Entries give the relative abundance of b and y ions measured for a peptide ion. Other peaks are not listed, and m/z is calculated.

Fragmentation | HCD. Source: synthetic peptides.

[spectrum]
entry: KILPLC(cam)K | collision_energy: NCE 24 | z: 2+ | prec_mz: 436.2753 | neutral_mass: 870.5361
         m/z    INTENSITY   annotation
    743.4484         0.53          y6+
    725.4379         0.05          b6+
    630.3643         1.00          y5+
    565.4072         0.05          b5+
    517.2803         0.90          y4+
    452.3231         0.01          b4+
    420.2275         0.04          y3+
    355.2704         0.16          b3+
    315.6858         0.02         y5++
    307.1435         0.17          y2+
    283.2072         0.01         b5++
    259.1438         0.01         y4++
    242.1863         0.11          b2+
    147.1128         0.08          y1+

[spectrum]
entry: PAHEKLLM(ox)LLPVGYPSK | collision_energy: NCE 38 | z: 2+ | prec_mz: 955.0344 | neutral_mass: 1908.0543
         m/z    INTENSITY   annotation
   1162.6653         0.03         b10+
    973.5717         0.04          y9+
    860.4876         0.04          y8+
    789.4617         0.12          b7+
    747.4036         0.41          y7+
    676.3777         0.11          b6+
    563.2936         0.10          b5+
    551.2824         0.16          y5+
    494.2609         0.05          y4+
    435.1987         0.22          b4+
    331.1976         1.00          y3+
    306.1561         0.21          b3+
    234.1448         0.33          y2+
    169.0972         0.02          b2+
    147.1128         0.22          y1+

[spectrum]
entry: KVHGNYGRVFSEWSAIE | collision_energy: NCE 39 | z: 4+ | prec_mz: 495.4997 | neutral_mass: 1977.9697
         m/z    INTENSITY   annotation
   1158.6167         0.01         b10+
    824.4050         0.05        b14++
    780.8890         0.05        b13++
    722.3488         0.04        y12++
    687.8493         0.26        b12++
    623.3280         0.10        b11++
    611.3128         0.03       b16+++
    579.8120         0.05        b10++
    506.2778         0.02         b9++
    456.7436         0.02         b8++
    365.2296         0.10          b3+
    261.1445         0.18          y2+
    228.1707         0.02          b2+
    148.0604         1.00          y1+

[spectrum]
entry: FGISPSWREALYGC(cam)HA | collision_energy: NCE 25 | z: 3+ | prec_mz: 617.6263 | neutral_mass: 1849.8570
         m/z    INTENSITY   annotation
   1131.5582         0.01         b10+
   1060.5210         0.01          b9+
    920.3931         0.01          y8+
    852.4016         0.44        y15++
    823.8908         0.24        y14++
    767.3488         1.00        y13++
    723.8328         0.82        y12++
    720.3134         0.03          y6+
    675.3064         0.06        y11++
    631.7904         0.02        y10++
    622.8248         0.01        b11++
    607.2293         0.07          y5+
    589.2980         0.01          b6+
    566.2827         0.02        b10++
    538.7507         0.01         y9++
    502.2660         0.01          b5+
    444.1660         0.05          y4+
    405.2133         0.09          b4+
    387.1445         0.01          y3+
    318.1812         0.09          b3+
    227.1139         0.06          y2+
    205.0972         0.17          b2+

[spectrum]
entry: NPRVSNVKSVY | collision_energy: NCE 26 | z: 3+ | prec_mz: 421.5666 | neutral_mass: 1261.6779
         m/z    INTENSITY   annotation
    895.5108         0.02          b8+
    895.4883         0.02          y8+
    796.4199         0.03          y7+
    767.4158         0.22          b7+
    709.3879         0.08          y6+
    668.3475         0.14          b6+
    595.3450         0.10          y5+
    574.8248         0.56        y10++
    554.3045         0.05          b5+
    541.3093         0.16        b10++
    526.2984         0.06         y9++
    496.2766         0.25          y4+
    491.7751         0.14         b9++
    467.2725         0.07          b4+
    448.2591         0.03         b8++
    448.2478         0.03         y8++
    384.2116         0.04         b7++
    368.2041         0.06          b3+
    334.6774         0.03         b6++
    281.1496         0.02          y2+
    277.6559         0.05         b5++
    234.1399         0.02         b4++
    182.0812         1.00          y1+